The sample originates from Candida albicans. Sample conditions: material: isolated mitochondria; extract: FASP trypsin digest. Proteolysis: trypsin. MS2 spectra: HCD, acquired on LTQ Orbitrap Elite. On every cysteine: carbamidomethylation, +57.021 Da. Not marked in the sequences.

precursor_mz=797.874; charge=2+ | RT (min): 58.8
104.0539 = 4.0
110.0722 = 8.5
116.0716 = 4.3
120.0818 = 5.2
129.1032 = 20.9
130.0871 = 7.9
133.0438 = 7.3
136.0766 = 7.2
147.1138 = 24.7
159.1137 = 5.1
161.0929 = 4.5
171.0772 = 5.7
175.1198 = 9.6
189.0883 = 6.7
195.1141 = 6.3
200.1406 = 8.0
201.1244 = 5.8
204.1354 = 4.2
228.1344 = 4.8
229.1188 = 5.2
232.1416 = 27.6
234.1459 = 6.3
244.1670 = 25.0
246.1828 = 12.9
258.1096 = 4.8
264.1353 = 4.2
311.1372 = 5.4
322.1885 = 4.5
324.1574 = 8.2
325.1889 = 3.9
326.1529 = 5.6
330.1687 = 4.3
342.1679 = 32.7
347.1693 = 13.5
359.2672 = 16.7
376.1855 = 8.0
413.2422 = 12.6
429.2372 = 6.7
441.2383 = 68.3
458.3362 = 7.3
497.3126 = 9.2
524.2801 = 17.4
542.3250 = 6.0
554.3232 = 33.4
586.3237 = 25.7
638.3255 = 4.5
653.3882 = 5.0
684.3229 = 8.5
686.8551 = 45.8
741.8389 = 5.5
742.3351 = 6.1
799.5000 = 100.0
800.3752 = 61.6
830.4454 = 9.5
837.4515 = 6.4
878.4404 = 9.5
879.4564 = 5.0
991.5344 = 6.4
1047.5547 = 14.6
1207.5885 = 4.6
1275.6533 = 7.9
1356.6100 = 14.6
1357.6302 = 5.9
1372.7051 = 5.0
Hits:
1. STSSSSNNPFPLNDK (prob. 85%)
2. something else (prob. 15%)
Elemental formula: C66H103N19O27 | Theoretical neutral mass: 1593.7271 Da | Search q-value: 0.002 | Species: Candida albicans | Observed mass: 1593.733 Da | Stretches of unproven order: S1-T2, S3-N8, P9-F10, P11-L12, N13-D14
What each peak is: imm. F = 120.0818, y1-18 = 129.1032, y1-17 = 130.0871, y1 = 147.1138, a2 = 161.0929, b2-18 = 171.0772, b2 = 189.0883, b3-18 = 258.1096, y3 = 376.1855, y5 = 586.3237, y7 = 830.4454